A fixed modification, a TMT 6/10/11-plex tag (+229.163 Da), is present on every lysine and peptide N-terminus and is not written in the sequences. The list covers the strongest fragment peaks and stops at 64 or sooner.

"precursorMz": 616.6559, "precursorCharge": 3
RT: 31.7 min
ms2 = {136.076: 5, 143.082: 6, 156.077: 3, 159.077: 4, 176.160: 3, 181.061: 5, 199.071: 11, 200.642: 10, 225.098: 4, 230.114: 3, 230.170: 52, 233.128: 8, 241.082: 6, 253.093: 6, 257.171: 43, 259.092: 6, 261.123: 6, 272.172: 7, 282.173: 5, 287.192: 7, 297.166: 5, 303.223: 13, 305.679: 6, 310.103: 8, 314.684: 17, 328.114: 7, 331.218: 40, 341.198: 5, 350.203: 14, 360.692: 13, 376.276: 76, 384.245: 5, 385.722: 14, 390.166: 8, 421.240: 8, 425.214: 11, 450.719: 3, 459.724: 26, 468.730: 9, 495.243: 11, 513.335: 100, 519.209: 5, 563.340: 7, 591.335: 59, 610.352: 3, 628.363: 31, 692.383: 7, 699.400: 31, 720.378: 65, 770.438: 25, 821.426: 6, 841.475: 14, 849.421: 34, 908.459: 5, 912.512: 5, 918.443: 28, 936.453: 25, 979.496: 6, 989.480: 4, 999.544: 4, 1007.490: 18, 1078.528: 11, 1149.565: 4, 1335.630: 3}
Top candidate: TPYEESAAAADHK (very high)
PTMs: only the fixed ones | Elemental formula: C75[13C]8H128N18[15N]2O27 | Calculated monoisotopic mass: 1846.9467 Da | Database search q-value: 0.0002 | Neutral mass: 1846.946 Da
Fragment assignments: imm(Y) at 136.076, int(AA) at 143.082, int(SA) at 159.077, int(DH-CO) at 225.098, int(SAA) at 230.114, intact tag at 230.170, int(PY-CO) at 233.128, int(EE-H2O) at 241.082, int(DH) at 253.093, y2^2+ at 257.171, int(EE) at 259.092, int(PY) at 261.123, a1 at 303.223, y3-H2O^2+ at 305.679, y3^2+ at 314.684, b1 at 331.218, y4-H2O^2+ at 341.198, y4^2+ at 350.203, y1 at 376.276, y5^2+ at 385.722, int(PYE) at 390.166, y6^2+ at 421.240, y2 at 513.335, int(PYEE) at 519.209, a3 at 563.340, b3 at 591.335, y3-H2O at 610.352, y3 at 628.363, a4 at 692.383, y4 at 699.400, b4 at 720.378, y5 at 770.438, a5 at 821.426, y6 at 841.475, b5 at 849.421, a6 at 908.459, y7 at 912.512, b6-H2O at 918.443, b6 at 936.453, a7 at 979.496, b7-H2O at 989.480, y8 at 999.544, b7 at 1007.490, b8 at 1078.528, b9 at 1149.565, b11 at 1335.630

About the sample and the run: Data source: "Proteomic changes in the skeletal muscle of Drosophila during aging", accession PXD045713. The sample was prepared from Drosophila melanogaster. Conditions of this sample: run type: fraction series; strain: w1118; material: thorax (skeletal muscle), male; mixed conditions: age 1 week and 8 weeks; fraction: 1. The digest was prepared with trypsin. Instrument: Orbitrap Fusion (fragmentation by HCD).